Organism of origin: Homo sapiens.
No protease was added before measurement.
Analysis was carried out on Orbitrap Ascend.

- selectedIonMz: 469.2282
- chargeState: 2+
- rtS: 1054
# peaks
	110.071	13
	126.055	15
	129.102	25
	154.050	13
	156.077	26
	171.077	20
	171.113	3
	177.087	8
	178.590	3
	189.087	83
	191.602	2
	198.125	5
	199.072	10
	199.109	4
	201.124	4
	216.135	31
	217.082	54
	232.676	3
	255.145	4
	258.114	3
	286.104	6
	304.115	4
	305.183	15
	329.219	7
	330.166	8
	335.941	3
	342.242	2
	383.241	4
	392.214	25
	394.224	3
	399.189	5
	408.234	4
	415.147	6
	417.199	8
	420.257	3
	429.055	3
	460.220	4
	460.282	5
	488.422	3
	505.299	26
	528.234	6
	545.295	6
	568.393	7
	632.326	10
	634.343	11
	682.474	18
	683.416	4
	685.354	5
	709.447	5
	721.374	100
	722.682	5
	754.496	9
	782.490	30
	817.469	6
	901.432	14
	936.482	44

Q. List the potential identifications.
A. SESELSKSA
Posterior probability: 99%

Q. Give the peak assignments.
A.
* 177.087 = y2
* 189.087 = a2
* 198.125 = SK-H2O internal
* 199.072 = b2-H2O
* 201.124 = LS internal
* 216.135 = SK internal
* 217.082 = b2
* 286.104 = b3-H2O
* 304.115 = b3
* 305.183 = y3
* 329.219 = LSK internal
* 330.166 = SEL internal
* 392.214 = y4
* 415.147 = b4-H2O
* 417.199 = y8-NH3(2+)
* 460.220 = parent-H2O(2+)
* 505.299 = y5
* 528.234 = b5-H2O
* 634.343 = y6
* 721.374 = y7